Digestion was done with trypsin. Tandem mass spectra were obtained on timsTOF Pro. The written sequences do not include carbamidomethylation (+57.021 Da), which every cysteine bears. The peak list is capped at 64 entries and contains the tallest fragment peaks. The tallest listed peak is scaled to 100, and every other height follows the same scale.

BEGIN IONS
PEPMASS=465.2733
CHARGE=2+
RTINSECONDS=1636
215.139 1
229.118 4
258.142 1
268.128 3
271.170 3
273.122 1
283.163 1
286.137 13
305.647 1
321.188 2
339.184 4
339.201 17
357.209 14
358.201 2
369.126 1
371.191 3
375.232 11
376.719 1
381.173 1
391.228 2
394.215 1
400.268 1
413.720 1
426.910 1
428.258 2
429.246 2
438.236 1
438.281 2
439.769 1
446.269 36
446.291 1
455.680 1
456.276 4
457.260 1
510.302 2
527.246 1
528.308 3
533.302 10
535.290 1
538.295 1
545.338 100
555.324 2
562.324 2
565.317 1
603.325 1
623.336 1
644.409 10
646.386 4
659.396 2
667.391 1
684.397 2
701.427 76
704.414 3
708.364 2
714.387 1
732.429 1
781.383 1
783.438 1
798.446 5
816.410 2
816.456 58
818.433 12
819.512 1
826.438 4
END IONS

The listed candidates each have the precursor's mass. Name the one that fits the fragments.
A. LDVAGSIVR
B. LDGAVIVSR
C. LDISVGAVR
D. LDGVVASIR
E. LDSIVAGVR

(D)

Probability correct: 99%
What each peak is: {"b2": 229.118, "a3": 258.142, "b3-H2O": 268.128, "b3": 286.137, "VVAS internal": 357.209, "y3-NH3": 358.201, "DGVV internal": 371.191, "y3": 375.232, "y4-H2O": 428.258, "y4-NH3": 429.246, "y4": 446.269, "prec-H2O²⁺": 456.276, "y5-NH3": 528.308, "y5": 545.338, "b6": 555.324, "y6": 644.409, "y7-NH3": 684.397, "y7": 701.427, "y8-H2O": 798.446, "y8": 816.456}